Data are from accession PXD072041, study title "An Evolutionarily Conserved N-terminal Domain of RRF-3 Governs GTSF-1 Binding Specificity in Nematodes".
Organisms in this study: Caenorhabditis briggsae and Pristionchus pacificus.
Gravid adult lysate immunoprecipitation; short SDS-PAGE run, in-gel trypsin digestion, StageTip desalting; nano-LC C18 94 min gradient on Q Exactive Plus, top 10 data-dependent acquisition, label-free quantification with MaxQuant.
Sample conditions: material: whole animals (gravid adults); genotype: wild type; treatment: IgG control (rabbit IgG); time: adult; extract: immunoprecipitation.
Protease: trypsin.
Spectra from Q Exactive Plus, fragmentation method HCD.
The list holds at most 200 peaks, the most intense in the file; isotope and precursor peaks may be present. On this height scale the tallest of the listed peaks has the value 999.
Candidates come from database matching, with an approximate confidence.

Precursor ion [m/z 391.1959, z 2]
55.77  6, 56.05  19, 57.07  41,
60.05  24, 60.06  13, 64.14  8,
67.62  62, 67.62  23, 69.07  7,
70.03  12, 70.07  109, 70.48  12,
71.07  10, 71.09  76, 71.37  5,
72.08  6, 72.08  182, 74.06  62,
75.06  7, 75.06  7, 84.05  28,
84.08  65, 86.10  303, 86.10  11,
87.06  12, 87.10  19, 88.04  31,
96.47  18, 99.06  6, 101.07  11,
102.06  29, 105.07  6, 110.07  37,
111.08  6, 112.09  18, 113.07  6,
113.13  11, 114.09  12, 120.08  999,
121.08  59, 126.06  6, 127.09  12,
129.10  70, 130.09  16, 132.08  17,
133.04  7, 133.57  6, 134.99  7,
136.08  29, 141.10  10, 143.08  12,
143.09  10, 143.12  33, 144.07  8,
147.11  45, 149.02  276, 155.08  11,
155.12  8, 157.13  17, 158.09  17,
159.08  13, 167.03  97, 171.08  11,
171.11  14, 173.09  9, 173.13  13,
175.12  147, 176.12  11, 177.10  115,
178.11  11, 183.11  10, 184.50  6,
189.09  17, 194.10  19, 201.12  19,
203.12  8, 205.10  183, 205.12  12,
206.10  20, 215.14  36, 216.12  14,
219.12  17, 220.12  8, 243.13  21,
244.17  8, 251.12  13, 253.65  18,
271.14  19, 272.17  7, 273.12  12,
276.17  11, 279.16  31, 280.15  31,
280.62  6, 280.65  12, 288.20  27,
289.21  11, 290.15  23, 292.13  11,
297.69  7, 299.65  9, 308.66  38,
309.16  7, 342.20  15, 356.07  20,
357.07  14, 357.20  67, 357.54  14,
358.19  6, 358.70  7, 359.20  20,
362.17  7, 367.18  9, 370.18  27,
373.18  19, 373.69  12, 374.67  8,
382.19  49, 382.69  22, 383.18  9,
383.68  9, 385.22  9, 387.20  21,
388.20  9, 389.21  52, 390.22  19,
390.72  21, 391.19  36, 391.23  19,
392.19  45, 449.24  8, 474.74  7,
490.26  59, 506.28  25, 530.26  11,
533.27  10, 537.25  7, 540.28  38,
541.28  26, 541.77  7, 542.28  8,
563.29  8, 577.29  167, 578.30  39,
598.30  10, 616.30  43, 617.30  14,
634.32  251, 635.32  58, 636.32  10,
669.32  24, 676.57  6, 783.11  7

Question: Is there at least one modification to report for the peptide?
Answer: No, none.

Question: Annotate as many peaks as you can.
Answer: 175.12 [y1 +R], 290.15 [y2 +D], 389.21 [y3 +V], 490.26 [y4 +T], 577.29 [y5 +S], 634.32 [y6 +G], 205.10 [b2 +FG], 292.13 [b3 +S], 158.09 [y1-NH3], 273.12 [y2-NH3], 280.15 [y5-H2O^2], 616.30 [y6-H2O], 308.66 [y6-H2O^2], 177.10 [a2], 382.19 [p-H2O^2], 171.08 [ST-H2O internal], 173.13 [TV-CO internal], 183.11 [TV-H2O internal], 189.09 [ST internal], 201.12 [TV internal], 60.05 [immonium S], 72.08 [immonium V], 74.06 [immonium T], 88.04 [immonium D], 112.09 [immonium R-NH3], 120.08 [immonium F], 75.06 [immonium T iso1], 121.08 [immonium F iso1], 176.12 [y1 iso1], 178.11 [a2 iso1], 206.10 [b2 iso1], 280.65 [y5-H2O^2 iso1], 309.16 [y6-H2O^2 iso1], 382.69 [p-H2O^2 iso1], 390.22 [y3 iso1], 578.30 [y5 iso1], 617.30 [y6-H2O iso1], 635.32 [y6 iso1], 636.32 [y6 iso2]

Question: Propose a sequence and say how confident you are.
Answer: {"FGSTVDR": "99%"}